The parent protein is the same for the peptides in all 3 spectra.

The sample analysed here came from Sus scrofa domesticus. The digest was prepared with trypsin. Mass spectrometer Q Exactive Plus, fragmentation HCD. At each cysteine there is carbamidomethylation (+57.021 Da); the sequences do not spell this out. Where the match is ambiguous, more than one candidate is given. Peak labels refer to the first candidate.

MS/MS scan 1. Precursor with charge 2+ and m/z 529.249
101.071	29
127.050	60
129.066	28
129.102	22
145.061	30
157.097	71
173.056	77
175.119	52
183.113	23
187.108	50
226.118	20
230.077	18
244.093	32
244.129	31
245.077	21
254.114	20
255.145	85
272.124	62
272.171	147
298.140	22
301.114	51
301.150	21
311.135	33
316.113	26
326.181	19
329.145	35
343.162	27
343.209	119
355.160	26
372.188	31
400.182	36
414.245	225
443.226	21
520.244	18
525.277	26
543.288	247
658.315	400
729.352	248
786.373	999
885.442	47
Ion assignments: y1 at 175.119; y2 at 272.171; y3 at 343.209; y4 at 414.245; y5 at 543.288; y6 at 658.315; y7 at 729.352; y8 at 786.373; y9 at 885.442; y9^2+ at 443.226; b2 at 173.056; b3 at 272.124; b4 at 329.145; b5 at 400.182; y2-NH3 at 255.145; y3-NH3 at 326.181; y5-H2O at 525.277; b3-H2O at 254.114; b4-H2O at 311.135; a2 at 145.061; a3 at 244.129; a4 at 301.150; a5 at 372.188; p-H2O^2+ at 520.244; int. GA-CO at 101.071; int. GA at 129.066; int. VG-CO at 129.102; int. VG at 157.097; int. GAD at 244.093; int. DE at 245.077; int. ADE at 316.113; int. DVGA at 343.162
Suggested sequence: GDVGADEAAPR
Match confidence: high, 99%

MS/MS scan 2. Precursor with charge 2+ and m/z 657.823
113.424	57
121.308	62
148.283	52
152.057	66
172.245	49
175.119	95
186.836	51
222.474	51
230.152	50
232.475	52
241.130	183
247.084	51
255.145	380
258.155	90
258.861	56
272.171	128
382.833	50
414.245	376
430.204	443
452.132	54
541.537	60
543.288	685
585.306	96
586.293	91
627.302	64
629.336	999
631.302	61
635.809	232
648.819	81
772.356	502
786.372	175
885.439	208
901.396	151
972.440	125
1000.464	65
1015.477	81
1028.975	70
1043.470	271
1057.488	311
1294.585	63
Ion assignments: y1 at 175.119; y2 at 272.171; y4 at 414.245; y5 at 543.288; y8 at 786.372; y9 at 885.439; y10 at 1000.464; y11 at 1057.488; b2 at 258.155; b4 at 430.204; b6 at 586.293; b8 at 772.356; b9 at 901.396; b10 at 972.440; b11 at 1043.470; y2-NH3 at 255.145; b2-NH3 at 241.130; a11 at 1015.477; p-H2O^2+ at 648.819
Suggested sequence: TRGDVGADEAAPR
Match confidence: high, 99%

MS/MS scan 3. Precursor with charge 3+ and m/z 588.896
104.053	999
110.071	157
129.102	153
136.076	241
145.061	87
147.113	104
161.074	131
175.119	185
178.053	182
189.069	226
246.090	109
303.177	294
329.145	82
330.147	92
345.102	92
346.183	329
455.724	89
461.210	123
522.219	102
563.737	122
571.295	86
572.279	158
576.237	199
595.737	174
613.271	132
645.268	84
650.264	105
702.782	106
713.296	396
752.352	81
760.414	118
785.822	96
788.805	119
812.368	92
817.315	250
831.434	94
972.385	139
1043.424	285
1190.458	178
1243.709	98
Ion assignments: y1 at 175.119; y3 at 346.183; y4 at 461.210; y5 at 576.237; y6 at 713.296; y7 at 812.368; y8 at 972.385; y9 at 1043.424; y9^2+ at 522.219; y10 at 1190.458; y10^2+ at 595.737; y11^2+ at 645.268; y12^2+ at 702.782; y14^2+ at 788.805; y15^2+ at 817.315; b2 at 189.069; b3 at 246.090; y10-CH4SO^2+ at 563.737; y11-CH4SO^2+ at 613.271; a2 at 161.074; int. DDN at 345.102; immonium M at 104.053; immonium H at 110.071
Suggested sequence: MGGDDVM(ox)ACVHDDNGR
Match confidence: high, 99%

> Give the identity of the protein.
Ferric chelate reductase 1 like (FRRS1L, A0A4X1VBQ4).

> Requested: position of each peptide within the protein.
TRGDVGADEAAPR (46-58), GDVGADEAAPR (48-58), MGGDDVMACVHDDNGR (154-169).

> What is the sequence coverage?
Out of 293 residues, 29; that is 10%.